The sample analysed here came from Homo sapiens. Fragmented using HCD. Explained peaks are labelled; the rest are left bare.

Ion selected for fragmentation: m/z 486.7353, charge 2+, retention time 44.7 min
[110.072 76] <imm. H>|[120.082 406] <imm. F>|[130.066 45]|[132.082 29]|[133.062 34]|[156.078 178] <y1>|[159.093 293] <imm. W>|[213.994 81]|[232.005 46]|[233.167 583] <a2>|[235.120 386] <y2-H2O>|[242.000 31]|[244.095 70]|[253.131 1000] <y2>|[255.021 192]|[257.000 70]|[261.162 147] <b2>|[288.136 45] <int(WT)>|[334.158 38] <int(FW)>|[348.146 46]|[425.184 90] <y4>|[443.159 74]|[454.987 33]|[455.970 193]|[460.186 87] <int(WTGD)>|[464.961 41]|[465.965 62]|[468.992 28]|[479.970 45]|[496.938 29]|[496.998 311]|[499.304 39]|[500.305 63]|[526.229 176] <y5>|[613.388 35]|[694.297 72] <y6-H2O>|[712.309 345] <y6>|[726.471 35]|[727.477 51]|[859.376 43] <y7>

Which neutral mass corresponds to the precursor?
The neutral mass is 971.456 Da, from (m/z − 1.00728) × 2.

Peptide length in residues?
A total of 8 residues.

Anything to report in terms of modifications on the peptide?
No, there is none to report.

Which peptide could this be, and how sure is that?
LFWTGDPH (99%)

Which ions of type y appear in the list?
y1, y2, y4, y5, y6 and y7.

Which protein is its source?
NBAS subunit of NRZ tethering complex (NBAS, A2RRP1), residues 1854 to 1861.

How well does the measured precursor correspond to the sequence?
Error +6.1 ppm vs. calculated m/z 486.7323.